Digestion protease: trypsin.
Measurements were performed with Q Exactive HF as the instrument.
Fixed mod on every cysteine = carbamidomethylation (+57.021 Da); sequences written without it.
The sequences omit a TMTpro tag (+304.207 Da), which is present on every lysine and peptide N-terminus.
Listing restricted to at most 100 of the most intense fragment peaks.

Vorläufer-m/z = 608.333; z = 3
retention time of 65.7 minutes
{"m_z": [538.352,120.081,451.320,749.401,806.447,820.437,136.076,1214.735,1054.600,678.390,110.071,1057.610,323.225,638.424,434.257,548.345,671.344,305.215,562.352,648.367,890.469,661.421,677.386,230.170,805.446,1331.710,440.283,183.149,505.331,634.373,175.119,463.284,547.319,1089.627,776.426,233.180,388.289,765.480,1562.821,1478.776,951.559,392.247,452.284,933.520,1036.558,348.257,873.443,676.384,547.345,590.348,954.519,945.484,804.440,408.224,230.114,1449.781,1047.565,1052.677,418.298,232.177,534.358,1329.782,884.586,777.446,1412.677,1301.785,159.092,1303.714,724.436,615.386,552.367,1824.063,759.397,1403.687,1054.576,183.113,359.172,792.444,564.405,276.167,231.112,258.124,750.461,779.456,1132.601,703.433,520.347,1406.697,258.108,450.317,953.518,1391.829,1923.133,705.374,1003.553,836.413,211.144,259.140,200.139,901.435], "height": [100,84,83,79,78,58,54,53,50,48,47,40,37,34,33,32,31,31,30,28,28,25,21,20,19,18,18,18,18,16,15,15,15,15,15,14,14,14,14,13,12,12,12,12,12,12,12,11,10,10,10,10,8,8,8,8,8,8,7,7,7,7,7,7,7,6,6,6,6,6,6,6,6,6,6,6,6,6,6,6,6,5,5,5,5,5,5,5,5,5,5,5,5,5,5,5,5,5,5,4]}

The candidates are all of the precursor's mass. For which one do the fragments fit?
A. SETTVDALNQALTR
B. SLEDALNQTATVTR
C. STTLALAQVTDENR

B
Matched b and y ions: 3 for A, 14 for B and 2 for C.

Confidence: firm
Labelled peaks:
| m/z | ion |
|---|---|
| 175.119 | y1 |
| 259.140 | y2-NH3 |
| 276.167 | y2 |
| 305.215 | cleaved tag |
| 392.247 | b1 |
| 505.331 | b2 |
| 547.319 | y5 |
| 634.373 | b3 |
| 648.367 | y6 |
| 749.401 | b4 |
| 759.397 | y7-NH3 |
| 776.426 | y7 |
| 792.444 | a5 |
| 820.437 | b5 |
| 873.443 | y8-NH3 |
| 890.469 | y8 |
| 933.520 | b6 |
| 1003.553 | y9 |
| 1047.565 | b7 |